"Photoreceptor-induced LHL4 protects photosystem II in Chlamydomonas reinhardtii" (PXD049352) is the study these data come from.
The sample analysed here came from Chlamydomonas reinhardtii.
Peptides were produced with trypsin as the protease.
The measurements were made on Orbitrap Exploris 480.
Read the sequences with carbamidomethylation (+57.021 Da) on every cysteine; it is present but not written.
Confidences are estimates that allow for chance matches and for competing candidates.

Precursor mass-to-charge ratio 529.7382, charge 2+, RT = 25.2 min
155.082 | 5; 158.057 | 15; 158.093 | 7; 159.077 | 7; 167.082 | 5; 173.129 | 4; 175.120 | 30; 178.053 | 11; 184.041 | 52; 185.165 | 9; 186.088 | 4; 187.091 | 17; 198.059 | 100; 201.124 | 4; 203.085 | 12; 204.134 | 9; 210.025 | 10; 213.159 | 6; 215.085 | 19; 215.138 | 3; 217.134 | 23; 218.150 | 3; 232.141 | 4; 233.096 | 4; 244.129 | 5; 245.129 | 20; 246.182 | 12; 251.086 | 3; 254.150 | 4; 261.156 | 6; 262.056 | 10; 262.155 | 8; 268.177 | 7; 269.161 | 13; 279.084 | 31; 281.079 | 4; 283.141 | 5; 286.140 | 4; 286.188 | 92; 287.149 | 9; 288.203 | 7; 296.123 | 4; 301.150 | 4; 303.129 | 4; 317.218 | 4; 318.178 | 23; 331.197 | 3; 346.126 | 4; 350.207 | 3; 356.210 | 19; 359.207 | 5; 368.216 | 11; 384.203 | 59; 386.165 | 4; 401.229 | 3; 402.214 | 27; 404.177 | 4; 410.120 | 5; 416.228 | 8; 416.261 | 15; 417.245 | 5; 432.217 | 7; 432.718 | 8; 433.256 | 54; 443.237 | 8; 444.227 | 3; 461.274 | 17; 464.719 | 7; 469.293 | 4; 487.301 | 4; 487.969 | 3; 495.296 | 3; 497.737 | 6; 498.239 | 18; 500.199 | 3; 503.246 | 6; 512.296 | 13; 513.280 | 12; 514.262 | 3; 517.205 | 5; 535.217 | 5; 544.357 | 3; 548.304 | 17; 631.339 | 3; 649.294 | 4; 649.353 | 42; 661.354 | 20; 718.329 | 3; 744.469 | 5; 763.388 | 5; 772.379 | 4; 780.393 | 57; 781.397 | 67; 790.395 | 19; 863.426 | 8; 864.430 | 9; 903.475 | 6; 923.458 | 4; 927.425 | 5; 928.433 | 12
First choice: MM[Oxidation]MTSGSAVK
Reliability: probable
Competing matches: M[Oxidation]MMTSGSAVK (outside chance)
Localization is not certain.
PTMs: oxidation on M2
Residues whose order the peaks leave open: G6-S7, V9-K10
Peak assignments, assuming the first: [(215.09, "b_2-CH4SO"), (246.18, "y_2"), (251.09, "a_2"), (279.08, "b_2"), (317.22, "y_3"), (346.13, "b_3-CH4SO"), (410.12, "b_3"), (461.27, "y_5"), (497.74, "precursor-CH4SO 2+"), (548.30, "y_6"), (631.34, "y_7-H2O"), (649.35, "y_7"), (780.39, "y_8"), (863.43, "y_9-CH4SO"), (864.43, "y_9-CH4SO 13C"), (927.43, "y_9")]